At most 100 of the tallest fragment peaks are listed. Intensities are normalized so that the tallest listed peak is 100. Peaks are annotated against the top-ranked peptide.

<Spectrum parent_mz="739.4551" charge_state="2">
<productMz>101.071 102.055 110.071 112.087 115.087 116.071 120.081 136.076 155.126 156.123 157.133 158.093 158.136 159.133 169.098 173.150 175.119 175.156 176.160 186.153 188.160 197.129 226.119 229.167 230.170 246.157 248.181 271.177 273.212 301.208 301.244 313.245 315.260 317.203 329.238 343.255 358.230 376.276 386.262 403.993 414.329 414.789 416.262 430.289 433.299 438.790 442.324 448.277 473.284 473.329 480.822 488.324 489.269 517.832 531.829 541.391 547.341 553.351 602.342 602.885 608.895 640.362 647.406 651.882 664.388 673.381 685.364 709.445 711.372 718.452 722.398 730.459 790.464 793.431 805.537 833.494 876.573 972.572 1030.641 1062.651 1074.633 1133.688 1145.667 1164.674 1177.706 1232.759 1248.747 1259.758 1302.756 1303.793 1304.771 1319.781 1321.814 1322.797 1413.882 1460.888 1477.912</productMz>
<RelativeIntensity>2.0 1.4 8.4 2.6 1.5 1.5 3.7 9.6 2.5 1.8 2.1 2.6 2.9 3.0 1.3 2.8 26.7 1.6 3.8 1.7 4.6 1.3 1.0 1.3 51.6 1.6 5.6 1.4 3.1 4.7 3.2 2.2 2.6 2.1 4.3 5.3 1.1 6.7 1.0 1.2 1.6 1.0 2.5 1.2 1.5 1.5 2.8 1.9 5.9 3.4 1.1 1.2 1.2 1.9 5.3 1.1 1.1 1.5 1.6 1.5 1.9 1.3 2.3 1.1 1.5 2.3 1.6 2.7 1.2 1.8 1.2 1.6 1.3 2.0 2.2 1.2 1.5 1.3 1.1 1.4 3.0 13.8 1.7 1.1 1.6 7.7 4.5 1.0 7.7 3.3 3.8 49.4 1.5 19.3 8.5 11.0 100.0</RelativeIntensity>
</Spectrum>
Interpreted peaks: immonium R-NH3 = 112.09; immonium F = 120.08; y1-NH3 = 158.09; y1 = 175.12; whole tag = 230.17; y2 = 246.16; a1 = 273.21; b1 = 301.21; y4 = 416.26; b4++ = 438.79; b2 = 448.28; b5++ = 531.83; y5 = 602.34; y6 = 673.38; precursor-H2O++ = 730.46; b3 = 805.54; b4 = 876.57; y7 = 1030.64; b5 = 1062.65; b6 = 1133.69; y8 = 1177.71; b7 = 1232.76; b8 = 1303.79; precursor = 1477.91
Candidate peptides:
1. [TMT6plex]-AFK[TMT6plex]AWAVAR, probability 99%
Molecular formula: C65[13C]8H114N16[15N]2O14 | Calculated mass: 1476.8971 Da | Bonds covered: 8 of 8 | Protein: Albumin (ALB, P02768) | Residues: 234-242 | Precursor neutral mass: 1476.896 Da

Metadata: Taxon: Homo sapiens. Sample conditions: material: esophageal biopsy; multiplexed: Barrett's esophagus, paired adjacent normal and non-Barrett's control biopsies. The proteins were cleaved with trypsin. The instrument was Q Exactive HF-X. Peaks come from MaxQuant's processed lists, in which most multiply charged fragments are given as 1+.